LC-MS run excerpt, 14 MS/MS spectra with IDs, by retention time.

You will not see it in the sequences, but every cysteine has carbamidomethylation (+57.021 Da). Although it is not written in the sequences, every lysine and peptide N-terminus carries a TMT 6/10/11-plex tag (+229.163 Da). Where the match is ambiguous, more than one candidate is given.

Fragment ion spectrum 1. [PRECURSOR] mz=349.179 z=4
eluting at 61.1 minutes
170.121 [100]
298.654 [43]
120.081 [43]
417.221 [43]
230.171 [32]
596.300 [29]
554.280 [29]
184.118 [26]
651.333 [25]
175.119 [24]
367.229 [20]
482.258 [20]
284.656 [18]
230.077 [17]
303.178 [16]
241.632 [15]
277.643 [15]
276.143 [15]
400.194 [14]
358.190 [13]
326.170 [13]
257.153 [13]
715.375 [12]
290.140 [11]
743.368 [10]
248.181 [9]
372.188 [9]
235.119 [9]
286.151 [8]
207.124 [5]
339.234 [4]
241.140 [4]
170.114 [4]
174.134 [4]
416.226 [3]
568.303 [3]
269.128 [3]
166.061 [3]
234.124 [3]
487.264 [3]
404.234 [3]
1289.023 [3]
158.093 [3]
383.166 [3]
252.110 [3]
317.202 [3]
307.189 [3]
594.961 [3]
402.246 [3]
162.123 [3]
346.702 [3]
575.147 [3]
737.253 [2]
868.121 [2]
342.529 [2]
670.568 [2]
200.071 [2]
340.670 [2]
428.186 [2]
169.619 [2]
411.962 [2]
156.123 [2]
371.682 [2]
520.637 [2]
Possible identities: {"HDNFPHNQR": "very strong, 99%"}
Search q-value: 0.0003 | Precursor neutral mass: 1392.687 Da | Order taken from the database: none
Fragment matches:
- y1 +R, 175.119
- y2 +Q, 303.178
- y3 +N, 417.221
- y4 +H, 554.280
- y4(2+), 277.643
- y5 +P, 651.333
- y5(2+), 326.170
- b1 +H, 367.229
- b1(2+), 184.118
- b2 +D, 482.258
- b2(2+), 241.632
- b3 +N, 596.300
- b3(2+), 298.654
- b4 +F, 743.368
- b4(2+), 372.188
- y1-NH3, 158.093
- y2-NH3, 286.151
- y3-NH3, 400.194
- y4-NH3(2+), 269.128
- b3-NH3(2+), 290.140
- a1, 339.234
- a3, 568.303
- a4, 715.375
- int(PH-CO), 207.124
- int(DN), 230.077
- int(PH), 235.119
- int(HN), 252.110
- imm. F, 120.081
- whole tag, 230.171

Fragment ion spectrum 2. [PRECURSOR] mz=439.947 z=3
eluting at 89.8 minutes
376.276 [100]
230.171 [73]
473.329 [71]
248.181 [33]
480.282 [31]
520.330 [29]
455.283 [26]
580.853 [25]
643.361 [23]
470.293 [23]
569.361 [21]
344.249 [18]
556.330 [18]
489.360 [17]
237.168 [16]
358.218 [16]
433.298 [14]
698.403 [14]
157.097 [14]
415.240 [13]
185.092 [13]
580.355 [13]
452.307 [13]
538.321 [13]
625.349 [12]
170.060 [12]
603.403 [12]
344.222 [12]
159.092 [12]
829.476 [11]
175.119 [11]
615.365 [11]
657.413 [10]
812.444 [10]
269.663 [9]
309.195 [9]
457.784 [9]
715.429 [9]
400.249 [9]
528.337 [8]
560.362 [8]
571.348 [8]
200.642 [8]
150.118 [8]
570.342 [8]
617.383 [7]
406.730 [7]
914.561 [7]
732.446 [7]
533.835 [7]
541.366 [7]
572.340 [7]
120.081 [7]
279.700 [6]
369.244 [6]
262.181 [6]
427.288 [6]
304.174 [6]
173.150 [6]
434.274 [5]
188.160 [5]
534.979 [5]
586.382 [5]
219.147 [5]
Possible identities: {"RTVENIK": "very strong, 98%"}
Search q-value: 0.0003 | Precursor neutral mass: 1316.819 Da | Order taken from the database: R1-V3
Fragment matches:
- y1 +K, 376.276
- y2 +I, 489.360
- y3 +N, 603.403
- y4 +E, 732.446
- b3 +RTV, 586.382
- b4 +E, 715.429
- b4(2+), 358.218
- b5 +N, 829.476
- b5(2+), 415.240
- b2-NH3, 470.293
- b3-NH3, 569.361
- b4-NH3, 698.403
- b5-NH3, 812.444
- b5-NH3(2+), 406.730
- parent-NH3(3+), 434.274
- whole tag, 230.171

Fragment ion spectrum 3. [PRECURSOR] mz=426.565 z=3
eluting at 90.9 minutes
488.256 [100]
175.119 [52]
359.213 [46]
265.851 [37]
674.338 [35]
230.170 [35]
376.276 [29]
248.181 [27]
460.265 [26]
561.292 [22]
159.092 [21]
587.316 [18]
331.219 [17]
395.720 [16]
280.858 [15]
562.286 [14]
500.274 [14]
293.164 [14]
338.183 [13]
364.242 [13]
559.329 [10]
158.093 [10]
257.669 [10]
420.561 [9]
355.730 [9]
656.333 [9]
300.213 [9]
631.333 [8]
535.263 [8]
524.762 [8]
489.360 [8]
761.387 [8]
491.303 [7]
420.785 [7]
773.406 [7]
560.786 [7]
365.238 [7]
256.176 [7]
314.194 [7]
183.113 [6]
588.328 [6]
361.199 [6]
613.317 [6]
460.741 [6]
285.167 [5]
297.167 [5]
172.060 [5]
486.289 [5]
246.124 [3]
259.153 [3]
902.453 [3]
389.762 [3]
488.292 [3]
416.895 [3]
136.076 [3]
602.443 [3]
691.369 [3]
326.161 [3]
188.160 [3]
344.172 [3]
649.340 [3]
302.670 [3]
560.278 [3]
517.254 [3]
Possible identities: {"EEVSSWRR": "very strong, 99%"}
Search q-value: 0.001 | Precursor neutral mass: 1276.673 Da | Order taken from the database: none
Fragment matches:
- y1 +R, 175.119
- y2 +R, 331.219
- y3(2+) +W, 259.153
- y4(2+) +S, 302.670
- y5 +S, 691.369
- y6(2+) +V, 395.720
- b1 +E, 359.213
- b2 +E, 488.256
- b5 +VSS, 761.387
- y1-NH3, 158.093
- y2-NH3, 314.194
- y3-NH3, 500.274
- y5-NH3, 674.338
- y6-NH3, 773.406
- y7-NH3, 902.453
- a2, 460.265
- a3, 559.329
- parent-H2O(3+), 420.561
- int(SSWR), 517.254
- imm. W, 159.092
- whole tag, 230.170

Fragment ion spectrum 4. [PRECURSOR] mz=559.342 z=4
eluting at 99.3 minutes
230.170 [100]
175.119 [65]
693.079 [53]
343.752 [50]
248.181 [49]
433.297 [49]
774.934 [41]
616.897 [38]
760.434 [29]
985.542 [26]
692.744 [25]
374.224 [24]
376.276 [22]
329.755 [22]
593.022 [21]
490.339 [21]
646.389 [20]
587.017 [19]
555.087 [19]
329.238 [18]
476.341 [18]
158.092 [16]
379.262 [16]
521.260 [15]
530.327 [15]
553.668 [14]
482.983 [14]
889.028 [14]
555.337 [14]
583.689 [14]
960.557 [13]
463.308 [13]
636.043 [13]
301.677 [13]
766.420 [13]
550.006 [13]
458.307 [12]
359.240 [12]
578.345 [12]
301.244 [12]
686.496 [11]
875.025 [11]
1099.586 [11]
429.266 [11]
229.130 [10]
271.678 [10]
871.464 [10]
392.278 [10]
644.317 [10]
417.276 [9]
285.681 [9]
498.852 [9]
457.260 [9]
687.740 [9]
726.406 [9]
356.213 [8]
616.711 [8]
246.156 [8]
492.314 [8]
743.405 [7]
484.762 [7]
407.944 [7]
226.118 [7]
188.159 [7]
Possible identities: {"VKPPVRNPQNSTVLAR": "very strong, 99%"}
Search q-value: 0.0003 | Precursor neutral mass: 2233.339 Da | Order taken from the database: P4-V5, P8-Q9, S11-T12
Fragment matches:
- y1 +R, 175.119
- y2 +A, 246.156
- y3 +L, 359.240
- y4 +V, 458.307
- y6 +ST, 646.389
- y7 +N, 760.434
- y9 +PQ, 985.542
- y10 +N, 1099.586
- y13(2+) +PVR, 726.406
- y14(2+) +P, 774.934
- y15(3+) +K, 636.043
- b1 +V, 329.238
- b2 +K, 686.496
- b2(2+), 343.752
- b3(2+) +P, 392.278
- b5(2+) +PV, 490.339
- b6(3+) +R, 379.262
- b7(3+) +N, 417.276
- b9(3+) +PQ, 492.314
- b10(3+) +N, 530.327
- b12(2+) +ST, 889.028
- b12(3+), 593.022
- y1-NH3, 158.092
- y2-NH3, 229.130
- y7-NH3, 743.405
- y8-NH3, 871.464
- y9-NH3(2+), 484.762
- y14-NH3(2+), 766.420
- b7-NH3(2+), 616.897
- a1, 301.244
- parent-NH3(4+), 555.087
- int(PQ), 226.118
- whole tag, 230.170
- parent-NH3(4+) 13C, 555.337

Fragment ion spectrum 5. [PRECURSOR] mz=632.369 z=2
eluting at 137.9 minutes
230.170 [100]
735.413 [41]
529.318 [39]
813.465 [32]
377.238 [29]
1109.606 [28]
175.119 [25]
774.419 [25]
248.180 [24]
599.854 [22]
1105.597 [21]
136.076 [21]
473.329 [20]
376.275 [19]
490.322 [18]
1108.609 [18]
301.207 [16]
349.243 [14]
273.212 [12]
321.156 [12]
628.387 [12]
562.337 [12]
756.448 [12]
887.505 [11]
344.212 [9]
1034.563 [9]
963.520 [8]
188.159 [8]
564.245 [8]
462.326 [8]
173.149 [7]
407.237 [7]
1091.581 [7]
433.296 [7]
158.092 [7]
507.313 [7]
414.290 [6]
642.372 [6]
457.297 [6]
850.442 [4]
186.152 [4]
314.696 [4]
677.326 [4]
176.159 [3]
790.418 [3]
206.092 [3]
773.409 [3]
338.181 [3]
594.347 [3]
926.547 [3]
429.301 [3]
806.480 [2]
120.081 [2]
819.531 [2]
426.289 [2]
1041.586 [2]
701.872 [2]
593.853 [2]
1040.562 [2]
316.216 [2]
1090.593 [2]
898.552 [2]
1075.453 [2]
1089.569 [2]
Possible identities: {"ALDVQGIYR": "very strong, 99%"}
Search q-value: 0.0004 | Precursor neutral mass: 1262.723 Da | Order taken from the database: none
Fragment matches:
- y1 +R, 175.119
- y2 +Y, 338.181
- y6, 735.413
- y7 +D, 850.442
- y8 +L, 963.520
- b1 +A, 301.207
- b2 +L, 414.290
- b3 +D, 529.318
- b4 +V, 628.387
- b5 +Q, 756.448
- b6 +G, 813.465
- b7 +I, 926.547
- y1-NH3, 158.092
- y2-NH3, 321.156
- a1, 273.212
- a7, 898.552
- imm. Y, 136.076
- whole tag, 230.170

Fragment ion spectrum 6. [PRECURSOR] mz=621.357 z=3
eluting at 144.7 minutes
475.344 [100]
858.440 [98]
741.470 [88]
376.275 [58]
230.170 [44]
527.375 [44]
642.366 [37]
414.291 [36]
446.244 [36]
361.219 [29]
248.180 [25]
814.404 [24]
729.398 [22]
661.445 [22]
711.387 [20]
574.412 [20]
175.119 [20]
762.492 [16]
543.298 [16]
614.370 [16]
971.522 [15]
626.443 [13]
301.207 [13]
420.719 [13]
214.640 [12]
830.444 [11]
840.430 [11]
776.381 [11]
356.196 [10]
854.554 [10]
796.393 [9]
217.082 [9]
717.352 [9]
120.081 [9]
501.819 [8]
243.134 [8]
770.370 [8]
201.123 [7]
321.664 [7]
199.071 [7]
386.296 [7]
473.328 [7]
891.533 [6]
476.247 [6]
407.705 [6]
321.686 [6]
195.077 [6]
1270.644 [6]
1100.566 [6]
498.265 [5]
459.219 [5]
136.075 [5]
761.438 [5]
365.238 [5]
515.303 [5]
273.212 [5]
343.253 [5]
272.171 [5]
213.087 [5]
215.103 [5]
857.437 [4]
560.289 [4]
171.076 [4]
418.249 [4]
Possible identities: {"SEPVSEIETSVVK": "very strong, 99%"}
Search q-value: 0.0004 | Precursor neutral mass: 1861.049 Da | Order taken from the database: S1-E2
Fragment matches:
- y1 +K, 376.275
- y2 +V, 475.344
- y3 +V, 574.412
- y4 +S, 661.445
- y5 +T, 762.492
- y6 +E, 891.533
- b2 +SE, 446.244
- b3 +P, 543.298
- b4 +V, 642.366
- b5 +S, 729.398
- b6 +E, 858.440
- b7 +I, 971.522
- b8 +E, 1100.566
- b5-H2O, 711.387
- b6-H2O, 840.430
- b10-H2O, 1270.644
- a2, 418.249
- a3, 515.303
- a4, 614.370
- a6, 830.444
- int(SE-H2O), 199.071
- int(SE), 217.082
- int(EI), 243.134
- whole tag, 230.170

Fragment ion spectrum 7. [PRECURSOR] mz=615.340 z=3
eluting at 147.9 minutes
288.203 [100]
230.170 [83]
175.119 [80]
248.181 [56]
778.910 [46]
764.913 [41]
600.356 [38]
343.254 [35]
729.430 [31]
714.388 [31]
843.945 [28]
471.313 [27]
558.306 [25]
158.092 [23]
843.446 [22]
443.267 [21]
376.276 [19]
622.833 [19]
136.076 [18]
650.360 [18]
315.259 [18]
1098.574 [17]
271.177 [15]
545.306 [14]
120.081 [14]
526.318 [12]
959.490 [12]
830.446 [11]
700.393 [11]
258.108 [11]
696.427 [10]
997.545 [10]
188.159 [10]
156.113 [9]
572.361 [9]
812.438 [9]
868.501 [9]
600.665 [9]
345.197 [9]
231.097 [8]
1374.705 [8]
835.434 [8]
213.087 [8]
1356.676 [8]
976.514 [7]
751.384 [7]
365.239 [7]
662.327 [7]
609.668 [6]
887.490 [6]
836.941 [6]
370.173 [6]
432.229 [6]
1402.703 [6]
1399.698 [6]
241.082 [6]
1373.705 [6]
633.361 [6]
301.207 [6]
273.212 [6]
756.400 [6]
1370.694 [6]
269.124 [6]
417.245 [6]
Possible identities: {"IQEETERLAQELR": "very strong, 99%"}
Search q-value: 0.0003 | Precursor neutral mass: 1842.998 Da | Order taken from the database: E4-T5, L8-A9
Fragment matches:
- y1 +R, 175.119
- y2 +L, 288.203
- y3 +E, 417.245
- y4 +Q, 545.306
- y6 +LA, 729.430
- y7(2+) +R, 443.267
- y10(2+) +ETE, 622.833
- y11 +E, 1373.705
- y12(2+) +Q, 751.384
- b1 +I, 343.254
- b2 +Q, 471.313
- b3 +E, 600.356
- b5 +ET, 830.446
- b6 +E, 959.490
- b9(2+) +RLA, 650.360
- b10(2+) +Q, 714.388
- b11(2+) +E, 778.910
- y1-NH3, 158.092
- y2-NH3, 271.177
- y7-NH3, 868.501
- y8-NH3, 997.545
- y11-NH3, 1356.676
- b5-H2O, 812.438
- a1, 315.259
- a3, 572.361
- parent-NH3(3+), 609.668
- int(ET-H2O), 213.087
- int(ET), 231.097
- int(QE), 258.108
- whole tag, 230.170
- y11 13C, 1374.705

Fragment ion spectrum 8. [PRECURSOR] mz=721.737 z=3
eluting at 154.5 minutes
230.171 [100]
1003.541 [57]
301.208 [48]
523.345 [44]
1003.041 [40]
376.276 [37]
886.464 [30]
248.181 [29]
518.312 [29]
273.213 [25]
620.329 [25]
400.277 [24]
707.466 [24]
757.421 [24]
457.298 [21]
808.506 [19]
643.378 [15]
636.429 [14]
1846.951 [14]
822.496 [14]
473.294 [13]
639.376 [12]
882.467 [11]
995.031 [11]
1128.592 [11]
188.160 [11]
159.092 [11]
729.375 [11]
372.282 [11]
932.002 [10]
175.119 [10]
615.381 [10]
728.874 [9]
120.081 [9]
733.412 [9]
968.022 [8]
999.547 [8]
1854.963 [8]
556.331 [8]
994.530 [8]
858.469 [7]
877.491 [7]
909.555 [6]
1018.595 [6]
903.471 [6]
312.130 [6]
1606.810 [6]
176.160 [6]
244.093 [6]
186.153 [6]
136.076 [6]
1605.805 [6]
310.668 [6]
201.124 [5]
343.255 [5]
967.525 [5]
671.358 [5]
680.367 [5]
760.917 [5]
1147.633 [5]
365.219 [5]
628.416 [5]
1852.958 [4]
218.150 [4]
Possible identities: {"AVGWNELEGRDAIFK": "very strong, 99%"}
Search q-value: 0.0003 | Precursor neutral mass: 2162.189 Da | Order taken from the database: G9-R10
Fragment matches:
- y1 +K, 376.276
- y2 +F, 523.345
- y3 +I, 636.429
- y4 +A, 707.466
- y5 +D, 822.496
- y7(2+) +GR, 518.312
- y9(2+) +LE, 639.376
- y11(2+) +NE, 760.917
- y13(2+) +GW, 882.467
- y14(2+) +V, 932.002
- b1 +A, 301.208
- b2 +V, 400.277
- b3 +G, 457.298
- b4 +W, 643.378
- b5 +N, 757.421
- b6 +E, 886.464
- b7 +L, 999.547
- b8 +E, 1128.592
- b10(2+) +GR, 671.358
- b11(2+) +D, 728.874
- y7-NH3, 1018.595
- y8-NH3, 1147.633
- a1, 273.213
- a2, 372.282
- a4, 615.381
- a6, 858.469
- int(NE), 244.093
- imm. F, 120.081
- imm. W, 159.092
- whole tag, 230.171
- b11(2+) 13C, 729.375

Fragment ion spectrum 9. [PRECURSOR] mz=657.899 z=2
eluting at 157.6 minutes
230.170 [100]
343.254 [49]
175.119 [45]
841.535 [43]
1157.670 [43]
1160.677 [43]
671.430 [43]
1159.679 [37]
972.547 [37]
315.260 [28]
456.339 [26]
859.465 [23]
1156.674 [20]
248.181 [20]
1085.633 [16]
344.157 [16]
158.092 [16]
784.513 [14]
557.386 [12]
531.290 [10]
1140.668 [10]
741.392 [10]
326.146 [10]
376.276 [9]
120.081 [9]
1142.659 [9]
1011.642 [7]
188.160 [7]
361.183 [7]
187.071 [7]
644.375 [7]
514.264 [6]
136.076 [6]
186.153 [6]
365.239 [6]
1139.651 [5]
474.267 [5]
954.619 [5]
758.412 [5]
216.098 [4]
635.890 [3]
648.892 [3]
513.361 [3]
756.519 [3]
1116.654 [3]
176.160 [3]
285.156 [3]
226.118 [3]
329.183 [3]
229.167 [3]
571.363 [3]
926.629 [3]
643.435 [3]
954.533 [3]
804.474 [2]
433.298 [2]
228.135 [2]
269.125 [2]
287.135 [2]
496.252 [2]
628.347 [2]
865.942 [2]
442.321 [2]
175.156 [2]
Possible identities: {"LLTNLGLGER": "very strong, 99%"}
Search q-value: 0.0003 | Precursor neutral mass: 1313.783 Da | Order taken from the database: none
Fragment matches:
- y1 +R, 175.119
- y3 +GE, 361.183
- y4 +L, 474.267
- y5 +G, 531.290
- y6 +L, 644.375
- y7 +N, 758.412
- y8 +T, 859.465
- y9 +L, 972.547
- b1 +L, 343.254
- b2 +L, 456.339
- b3 +T, 557.386
- b4 +N, 671.430
- b5 +L, 784.513
- b6 +G, 841.535
- b7 +L, 954.619
- b8 +G, 1011.642
- y1-NH3, 158.092
- y2-NH3, 287.135
- y3-NH3, 344.157
- y5-NH3, 514.264
- y7-NH3, 741.392
- y9-H2O, 954.533
- a1, 315.260
- a4, 643.435
- a5, 756.519
- a7, 926.629
- parent-H2O(2+), 648.892
- int(GE), 187.071
- int(TN), 216.098
- int(NL), 228.135
- int(NLG), 285.156
- int(LTN), 329.183
- whole tag, 230.170

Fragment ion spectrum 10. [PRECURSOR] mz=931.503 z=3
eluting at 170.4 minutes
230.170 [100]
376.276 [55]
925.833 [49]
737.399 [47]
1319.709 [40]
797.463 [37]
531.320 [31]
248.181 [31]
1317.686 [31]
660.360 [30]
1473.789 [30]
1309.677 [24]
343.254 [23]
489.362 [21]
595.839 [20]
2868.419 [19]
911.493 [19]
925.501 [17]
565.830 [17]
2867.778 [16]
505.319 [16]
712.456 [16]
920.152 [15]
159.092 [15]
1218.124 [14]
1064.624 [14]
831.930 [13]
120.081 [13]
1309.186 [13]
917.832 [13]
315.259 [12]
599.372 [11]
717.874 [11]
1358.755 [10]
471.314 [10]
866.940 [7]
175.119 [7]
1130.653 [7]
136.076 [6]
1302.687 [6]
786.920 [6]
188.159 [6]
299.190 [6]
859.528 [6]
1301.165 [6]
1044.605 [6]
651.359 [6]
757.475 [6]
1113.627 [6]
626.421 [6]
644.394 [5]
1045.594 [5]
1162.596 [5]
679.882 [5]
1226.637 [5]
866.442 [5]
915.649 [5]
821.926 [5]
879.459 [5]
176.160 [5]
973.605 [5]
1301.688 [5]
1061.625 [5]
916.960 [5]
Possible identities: {"LQQLFRDVEDEETWIREK": "very strong, 99%"}
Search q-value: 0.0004 | Precursor neutral mass: 2791.487 Da | Order taken from the database: R6-D7, V8-E9, W14-R16
Fragment matches:
- y1 +K, 376.276
- y2 +E, 505.319
- y6, 1061.625
- y6(2+), 531.320
- y7(2+) +E, 595.839
- y8 +E, 1319.709
- y8(2+), 660.360
- y9(2+) +D, 717.874
- y11(2+) +VE, 831.930
- b1 +L, 343.254
- b2 +Q, 471.314
- b3 +Q, 599.372
- b4 +L, 712.456
- b5 +F, 859.528
- b7 +RD, 1130.653
- b7(2+), 565.830
- b9 +VE, 1358.755
- b9(2+), 679.882
- b10 +D, 1473.789
- b10(2+), 737.399
- b12(2+) +EE, 866.442
- b13(2+) +T, 916.960
- y3-NH3, 644.394
- y4-NH3, 757.475
- y6-NH3, 1044.605
- y8-NH3, 1302.687
- y8-H2O(2+), 651.359
- b7-NH3, 1113.627
- a1, 315.259
- parent-H2O(3+), 925.501
- parent-NH3(3+), 925.833
- imm. F, 120.081
- imm. W, 159.092
- whole tag, 230.170
- b12(2+) 13C, 866.940

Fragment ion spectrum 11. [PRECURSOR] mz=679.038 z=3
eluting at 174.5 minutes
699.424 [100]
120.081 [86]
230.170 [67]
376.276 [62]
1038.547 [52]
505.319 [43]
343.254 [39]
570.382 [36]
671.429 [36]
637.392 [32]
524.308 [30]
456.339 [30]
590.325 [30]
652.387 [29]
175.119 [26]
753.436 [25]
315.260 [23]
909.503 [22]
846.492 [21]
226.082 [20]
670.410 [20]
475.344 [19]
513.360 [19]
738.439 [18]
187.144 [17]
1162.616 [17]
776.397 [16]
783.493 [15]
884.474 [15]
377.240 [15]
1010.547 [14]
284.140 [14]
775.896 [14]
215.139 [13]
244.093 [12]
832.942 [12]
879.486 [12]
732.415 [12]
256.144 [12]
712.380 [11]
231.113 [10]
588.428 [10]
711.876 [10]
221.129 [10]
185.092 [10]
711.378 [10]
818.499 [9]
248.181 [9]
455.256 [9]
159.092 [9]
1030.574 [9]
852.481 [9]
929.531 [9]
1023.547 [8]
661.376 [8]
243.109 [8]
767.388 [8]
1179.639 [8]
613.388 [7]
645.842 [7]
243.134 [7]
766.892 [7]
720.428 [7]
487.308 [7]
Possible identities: {"FFLTNGEIMTFEK": "very strong, 99%"}
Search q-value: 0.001 | Precursor neutral mass: 2034.092 Da | Order taken from the database: none
Fragment matches:
- y1 +K, 376.276
- y2 +E, 505.319
- y3 +F, 652.387
- y4 +T, 753.436
- y5 +M, 884.474
- b1 +F, 377.240
- b2 +F, 524.308
- b3 +L, 637.392
- b4 +T, 738.439
- b5 +N, 852.481
- b6 +G, 909.503
- b7 +E, 1038.547
- y2-H2O, 487.308
- b4-H2O, 720.428
- a7, 1010.547
- imm. F, 120.081
- whole tag, 230.170

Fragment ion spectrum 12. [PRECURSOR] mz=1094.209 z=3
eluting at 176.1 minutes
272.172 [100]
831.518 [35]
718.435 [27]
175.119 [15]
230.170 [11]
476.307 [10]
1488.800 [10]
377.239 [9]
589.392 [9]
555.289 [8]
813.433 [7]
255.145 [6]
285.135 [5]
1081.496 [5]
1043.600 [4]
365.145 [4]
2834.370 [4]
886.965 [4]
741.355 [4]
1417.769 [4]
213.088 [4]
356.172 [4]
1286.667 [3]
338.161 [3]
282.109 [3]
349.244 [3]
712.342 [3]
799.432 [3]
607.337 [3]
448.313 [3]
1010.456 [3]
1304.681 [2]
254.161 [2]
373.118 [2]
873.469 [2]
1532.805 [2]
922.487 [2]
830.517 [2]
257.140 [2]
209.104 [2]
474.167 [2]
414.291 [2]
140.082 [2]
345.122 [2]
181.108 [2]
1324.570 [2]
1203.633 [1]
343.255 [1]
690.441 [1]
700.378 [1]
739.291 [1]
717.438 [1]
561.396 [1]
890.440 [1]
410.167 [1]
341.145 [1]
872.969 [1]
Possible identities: {"FVLELPDCTLAHFALGADAPGDADAPDPR": "very strong, 99%"}
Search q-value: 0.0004 | Precursor neutral mass: 3279.605 Da | Order taken from the database: P6-D7, G16-D18, P20-D22, A23-D24, A25-D27
Fragment matches:
- y1 +R, 175.119
- y2 +P, 272.172
- y5 +APD, 555.289
- y7 +AD, 741.355
- y10 +PGD, 1010.456
- y11 +A, 1081.496
- y14 +GAD, 1324.570
- b1 +F, 377.239
- b2 +V, 476.307
- b3 +L, 589.392
- b4 +E, 718.435
- b5 +L, 831.518
- b7 +PD, 1043.600
- b8 +C, 1203.633
- b9 +T, 1304.681
- b10 +L, 1417.769
- b11 +A, 1488.800
- b12(2+) +H, 813.433
- b13(2+) +F, 886.965
- b14(2+) +A, 922.487
- y2-H2O, 254.161
- y2-NH3, 255.145
- b9-H2O, 1286.667
- a1, 349.244
- a2, 448.313
- a3, 561.396
- a4, 690.441
- int(AH-CO), 181.108
- int(AH), 209.104
- int(PD), 213.088
- int(HF-CO), 257.140
- int(HF), 285.135
- int(DAPG), 341.145
- int(AHF), 356.172
- int(PDC), 373.118
- int(PDCT), 474.167
- whole tag, 230.170

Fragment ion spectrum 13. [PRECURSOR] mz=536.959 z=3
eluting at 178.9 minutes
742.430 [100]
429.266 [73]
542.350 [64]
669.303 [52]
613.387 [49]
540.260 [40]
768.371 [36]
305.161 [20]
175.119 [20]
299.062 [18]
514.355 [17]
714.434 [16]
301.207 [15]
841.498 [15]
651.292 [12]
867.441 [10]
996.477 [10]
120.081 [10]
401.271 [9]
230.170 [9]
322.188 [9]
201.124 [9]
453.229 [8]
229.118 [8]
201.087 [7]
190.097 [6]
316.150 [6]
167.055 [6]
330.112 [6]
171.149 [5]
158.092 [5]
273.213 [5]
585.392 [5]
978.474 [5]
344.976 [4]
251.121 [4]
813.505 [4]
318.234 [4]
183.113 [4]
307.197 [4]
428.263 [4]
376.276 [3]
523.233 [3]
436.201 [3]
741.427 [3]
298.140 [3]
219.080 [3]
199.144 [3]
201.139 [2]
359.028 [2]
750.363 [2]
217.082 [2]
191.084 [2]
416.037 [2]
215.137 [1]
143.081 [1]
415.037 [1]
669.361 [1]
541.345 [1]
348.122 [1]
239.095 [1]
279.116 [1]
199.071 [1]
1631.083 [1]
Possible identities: {"AQLAEVVESMFR": "very strong, 99%"}
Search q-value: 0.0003 | Precursor neutral mass: 1607.855 Da | Order taken from the database: none
Fragment matches:
- y1 +R, 175.119
- y2 +F, 322.188
- y3 +M, 453.229
- y4 +S, 540.260
- y5 +E, 669.303
- y6 +V, 768.371
- y7 +V, 867.441
- y8 +E, 996.477
- b1 +A, 301.207
- b2 +Q, 429.266
- b3 +L, 542.350
- b4 +A, 613.387
- b5 +E, 742.430
- b6 +V, 841.498
- y1-NH3, 158.092
- y2-NH3, 305.161
- y3-NH3, 436.201
- y4-NH3, 523.233
- y5-H2O, 651.292
- y6-H2O, 750.363
- y8-H2O, 978.474
- a1, 273.213
- a2, 401.271
- a3, 514.355
- a4, 585.392
- a5, 714.434
- a6, 813.505
- int(VV-CO), 171.149
- int(SM-CO), 191.084
- int(ES-H2O), 199.071
- int(VV), 199.144
- int(AE), 201.087
- int(EV-CO), 201.124
- int(ES), 217.082
- int(SM), 219.080
- int(EV), 229.118
- int(MF-CO), 251.121
- int(MF), 279.116
- int(VES-H2O), 298.140
- int(VES), 316.150
- int(ESM-H2O), 330.112
- int(ESM), 348.122
- imm. F, 120.081
- whole tag, 230.170

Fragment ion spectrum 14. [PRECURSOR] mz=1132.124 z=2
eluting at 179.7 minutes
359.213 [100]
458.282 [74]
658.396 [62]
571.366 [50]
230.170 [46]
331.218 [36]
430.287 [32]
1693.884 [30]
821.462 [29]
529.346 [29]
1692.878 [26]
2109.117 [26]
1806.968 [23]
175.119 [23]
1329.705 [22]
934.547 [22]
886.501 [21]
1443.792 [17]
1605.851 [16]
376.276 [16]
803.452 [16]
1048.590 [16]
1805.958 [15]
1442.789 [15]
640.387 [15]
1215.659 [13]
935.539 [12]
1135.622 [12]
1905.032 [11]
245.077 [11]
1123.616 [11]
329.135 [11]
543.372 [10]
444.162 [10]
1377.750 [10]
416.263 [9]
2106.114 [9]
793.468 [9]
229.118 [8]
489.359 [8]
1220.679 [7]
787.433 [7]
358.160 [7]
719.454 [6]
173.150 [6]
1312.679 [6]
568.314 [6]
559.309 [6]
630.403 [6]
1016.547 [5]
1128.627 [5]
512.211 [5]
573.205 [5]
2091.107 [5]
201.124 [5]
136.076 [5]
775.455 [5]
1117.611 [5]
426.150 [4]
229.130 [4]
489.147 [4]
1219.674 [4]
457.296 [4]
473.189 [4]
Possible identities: {"EVLSYLNSLEVEELGLAR": "very strong, 99%"}
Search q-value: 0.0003 | Precursor neutral mass: 2262.233 Da | Order taken from the database: L9-E10, G15-A17
Fragment matches:
- y1 +R, 175.119
- y4 +GLA, 416.263
- y5 +L, 529.346
- y7 +EE, 787.433
- y8 +V, 886.501
- y10 +LE, 1128.627
- y11 +S, 1215.659
- y12 +N, 1329.705
- y13 +L, 1442.789
- y15 +SY, 1692.878
- y16 +L, 1805.958
- b1 +E, 359.213
- b2 +V, 458.282
- b3 +L, 571.366
- b4 +S, 658.396
- b5 +Y, 821.462
- b6 +L, 934.547
- b7 +N, 1048.590
- b8 +S, 1135.622
- b10 +LE, 1377.750
- b12 +VE, 1605.851
- y2-NH3, 229.130
- y12-NH3, 1312.679
- b4-H2O, 640.387
- b5-H2O, 803.452
- b8-H2O, 1117.611
- a1, 331.218
- a2, 430.287
- a3, 543.372
- a4, 630.403
- a5, 793.468
- parent-NH3(2+), 1123.616
- int(LS), 201.124
- int(EV), 229.118
- int(EVE), 358.160
- imm. Y, 136.076
- whole tag, 230.170
- y13 13C, 1443.792
- y15 13C, 1693.884
- y16 13C, 1806.968

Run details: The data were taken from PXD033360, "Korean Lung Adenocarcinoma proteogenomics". Species of origin: Homo sapiens. Experimental condition: material: lung tissue; clinical group: never-smoker lung adenocarcinoma without EGFR or ALK alteration; extract: tryptic peptides, high-pH reversed-phase fraction, global proteome; fraction: 22. Digestion protease: trypsin. MS2 spectra: HCD, acquired on Q Exactive.